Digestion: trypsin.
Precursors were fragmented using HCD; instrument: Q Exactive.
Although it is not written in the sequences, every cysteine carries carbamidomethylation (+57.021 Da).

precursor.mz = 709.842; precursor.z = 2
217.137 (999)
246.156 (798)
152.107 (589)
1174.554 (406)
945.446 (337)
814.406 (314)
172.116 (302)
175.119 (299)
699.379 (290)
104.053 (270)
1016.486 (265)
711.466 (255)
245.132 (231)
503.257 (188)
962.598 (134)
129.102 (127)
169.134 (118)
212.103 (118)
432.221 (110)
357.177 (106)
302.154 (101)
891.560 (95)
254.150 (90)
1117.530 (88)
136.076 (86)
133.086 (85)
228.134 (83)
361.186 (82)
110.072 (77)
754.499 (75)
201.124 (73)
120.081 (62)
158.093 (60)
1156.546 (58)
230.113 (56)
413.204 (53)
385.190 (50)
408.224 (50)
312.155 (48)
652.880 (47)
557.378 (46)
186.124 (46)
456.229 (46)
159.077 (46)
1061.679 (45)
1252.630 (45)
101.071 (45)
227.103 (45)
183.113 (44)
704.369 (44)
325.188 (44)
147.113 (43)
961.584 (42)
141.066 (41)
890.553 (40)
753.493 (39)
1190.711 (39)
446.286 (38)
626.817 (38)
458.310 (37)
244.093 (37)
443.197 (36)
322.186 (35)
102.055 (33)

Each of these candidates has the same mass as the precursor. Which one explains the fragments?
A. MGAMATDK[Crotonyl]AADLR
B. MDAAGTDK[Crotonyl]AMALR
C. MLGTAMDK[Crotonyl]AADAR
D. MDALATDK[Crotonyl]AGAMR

C, which is MLGTAMDK[Crotonyl]AADAR.

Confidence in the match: 99%
Fragment annotation:
104.05 Imm-M
141.07 internal-GT-H2O
158.09 y1-NH3+
159.08 internal-GT
175.12 y1+
212.10 internal-GTA-H2O
217.14 a2+
230.11 internal-GTA
245.13 b2+
246.16 y2+
302.15 b3+
312.16 internal-DK[Crotonyl]
361.19 y3+
385.19 b4-H2O+
432.22 y4+
443.20 internal-MDK[Crotonyl]
456.23 b5-H2O+
503.26 y5+
699.38 y6+
814.41 y7+
945.45 y8+
1016.49 y9+
1117.53 y10+
1156.55 y11-H2O+
1174.55 y11+